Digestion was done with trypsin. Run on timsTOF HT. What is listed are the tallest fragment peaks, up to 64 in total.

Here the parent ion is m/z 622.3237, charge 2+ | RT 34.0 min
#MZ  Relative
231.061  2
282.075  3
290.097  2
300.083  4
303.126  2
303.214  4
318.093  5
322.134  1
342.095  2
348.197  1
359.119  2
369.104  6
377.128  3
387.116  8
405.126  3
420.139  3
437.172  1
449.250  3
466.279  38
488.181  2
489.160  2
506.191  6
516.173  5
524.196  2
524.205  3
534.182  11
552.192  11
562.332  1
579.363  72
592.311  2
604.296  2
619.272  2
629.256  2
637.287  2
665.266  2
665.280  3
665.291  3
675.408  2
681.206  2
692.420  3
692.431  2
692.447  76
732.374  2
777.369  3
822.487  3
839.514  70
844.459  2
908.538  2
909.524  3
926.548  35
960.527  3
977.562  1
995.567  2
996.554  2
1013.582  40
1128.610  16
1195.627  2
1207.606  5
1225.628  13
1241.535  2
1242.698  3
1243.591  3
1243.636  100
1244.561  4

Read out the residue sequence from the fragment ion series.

The precursor is at m/z 622.3237, its charge is 2+, and its neutral mass is 1242.633 Da.

y series | from C-terminus | start H2O + H+ (19.018):
y2 303.214: +284.196 = a mass that would fit K + R
y3 466.279: +163.065 = Y
y4 579.363: +113.084 = L/I
y5 692.447: +113.084 = L/I
y6 839.514: +147.067 = F
y7 926.548: +87.034 = S
y8 1013.582: +87.034 = S
y9 1128.610: +115.028 = tentatively D
Last y ion to whole peptide (MH+): 115.03 = D

The b ions, taken from the N-terminus, build up from a proton (1.007):
b2 231.061: +230.054 = tentatively D + D
b3 318.093: +87.032 = S
b4 405.126: +87.033 = S
b5 552.192: +147.066 = F
b6 665.280: +113.088 = L/I

Reading, N- to C-terminus: D<gap 115.028>SSFLLY<gap 284.196> (unresolved stretches are given as masses). Any L could be I.

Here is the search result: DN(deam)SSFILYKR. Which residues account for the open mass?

N(deam) weighs 115.027, for the gap of 115.028.
KR weighs 284.196, for the gap of 284.196.
Peptide mass: 1242.624 Da (calculated).

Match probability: 0.99
Peaks accounted for: 231.061 (b2), 290.097 (a3), 300.083 (b3-H2O), 303.214 (y2), 318.093 (b3), 387.116 (b4-H2O), 405.126 (b4), 449.250 (y3-NH3), 466.279 (y3), 524.196 (a5), 534.182 (b5-H2O), 552.192 (b5), 562.332 (y4-NH3), 579.363 (y4), 637.287 (a6), 665.280 (b6), 692.447 (y5), 822.487 (y6-NH3), 839.514 (y6), 908.538 (y7-H2O), 909.524 (y7-NH3), 926.548 (y7), 995.567 (y8-H2O), 996.554 (y8-NH3), 1013.582 (y8), 1128.610 (y9), 1243.636 (prec)